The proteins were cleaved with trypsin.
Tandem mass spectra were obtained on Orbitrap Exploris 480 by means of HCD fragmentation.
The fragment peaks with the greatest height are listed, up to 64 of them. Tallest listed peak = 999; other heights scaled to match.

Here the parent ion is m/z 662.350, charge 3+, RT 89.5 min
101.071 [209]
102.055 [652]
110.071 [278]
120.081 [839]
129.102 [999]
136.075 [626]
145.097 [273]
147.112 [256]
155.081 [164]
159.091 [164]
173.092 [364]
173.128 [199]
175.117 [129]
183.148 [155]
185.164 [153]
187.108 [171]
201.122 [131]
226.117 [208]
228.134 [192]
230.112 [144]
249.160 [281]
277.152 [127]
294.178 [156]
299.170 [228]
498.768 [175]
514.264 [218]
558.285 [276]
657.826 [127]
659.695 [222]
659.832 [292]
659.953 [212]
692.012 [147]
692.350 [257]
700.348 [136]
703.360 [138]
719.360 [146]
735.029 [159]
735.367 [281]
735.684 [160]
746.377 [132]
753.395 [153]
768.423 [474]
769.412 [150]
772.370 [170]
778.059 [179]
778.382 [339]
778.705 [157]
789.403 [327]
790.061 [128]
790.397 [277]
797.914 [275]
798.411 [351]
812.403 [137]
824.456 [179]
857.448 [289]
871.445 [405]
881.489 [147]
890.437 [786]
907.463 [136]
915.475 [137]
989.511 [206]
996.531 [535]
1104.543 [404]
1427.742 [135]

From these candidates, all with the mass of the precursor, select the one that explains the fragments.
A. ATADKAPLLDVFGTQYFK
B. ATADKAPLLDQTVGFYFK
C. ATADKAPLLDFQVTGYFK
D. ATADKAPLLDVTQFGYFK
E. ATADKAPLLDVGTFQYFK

ATADKAPLLDVTQFGYFK, candidate D. Matched b and y ion counts: 12 for A, 11 for B, 12 for C, 14 for D and 12 for E.

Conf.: confident
Matched peaks:
- 101.071: imm(Q)
- 120.081: imm(F)
- 129.102: y1-H2O
- 136.075: imm(Y)
- 145.097: a2
- 147.112: y1
- 155.081: b2-H2O
- 173.092: b2
- 173.128: int(VT-CO)
- 201.122: int(VT)
- 226.117: b3-H2O
- 230.112: int(TQ)
- 277.152: y2-NH3
- 294.178: y2
- 498.768: b10^2
- 514.264: y4
- 558.285: b6
- 768.423: b8
- 772.370: y6-NH3
- 789.403: y6
- 871.445: y15^2
- 890.437: y7
- 989.511: y8
- 996.531: b10
- 1104.543: y9
- 1427.742: y12